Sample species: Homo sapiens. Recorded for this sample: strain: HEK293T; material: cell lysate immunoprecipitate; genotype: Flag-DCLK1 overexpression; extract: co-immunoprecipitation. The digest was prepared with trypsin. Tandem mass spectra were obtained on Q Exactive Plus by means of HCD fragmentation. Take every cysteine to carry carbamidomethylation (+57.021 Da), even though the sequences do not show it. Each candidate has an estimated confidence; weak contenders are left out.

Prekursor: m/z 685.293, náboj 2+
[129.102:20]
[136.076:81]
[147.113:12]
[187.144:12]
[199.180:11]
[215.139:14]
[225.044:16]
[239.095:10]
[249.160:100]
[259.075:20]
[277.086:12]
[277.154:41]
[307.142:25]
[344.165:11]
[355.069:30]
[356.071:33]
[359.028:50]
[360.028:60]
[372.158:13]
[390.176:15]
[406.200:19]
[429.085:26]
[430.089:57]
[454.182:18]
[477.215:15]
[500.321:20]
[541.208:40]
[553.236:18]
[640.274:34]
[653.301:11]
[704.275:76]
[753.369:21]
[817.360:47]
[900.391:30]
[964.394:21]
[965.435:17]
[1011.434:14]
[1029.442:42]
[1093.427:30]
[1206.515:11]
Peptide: YLEM(ox)IYSM(ox)CK
Probability correct: 99%
Molecular formula: C59H92N12O19S3
Monoisotopic mass: 1368.5764 Da
Explained intensity: 62%
Cleavages seen: 9 of 9
Protein: Importin-7 (IPO7, O95373)
Protein positions: 714-723
Protein's organism: Homo sapiens
Precursor neutral mass: 1368.571 Da
Explained peaks: 129.102 (y1-H2O+), 136.076 (imm. Y), 147.113 (y1+), 249.160 (a2+), 259.075 (internal-EM(ox)-H2O), 277.086 (internal-EM(ox)), 277.154 (b2+), 307.142 (y2+), 406.200 (b3+), 454.182 (y3+), 477.215 (y4-CH4SO+), 541.208 (y4+), 553.236 (b4+), 640.274 (y5-CH4SO+), 704.275 (y5+), 817.360 (y6+), 900.391 (y7-CH4SO+), 964.394 (y7+), 1029.442 (y8-CH4SO+), 1093.427 (y8+), 1206.515 (y9+)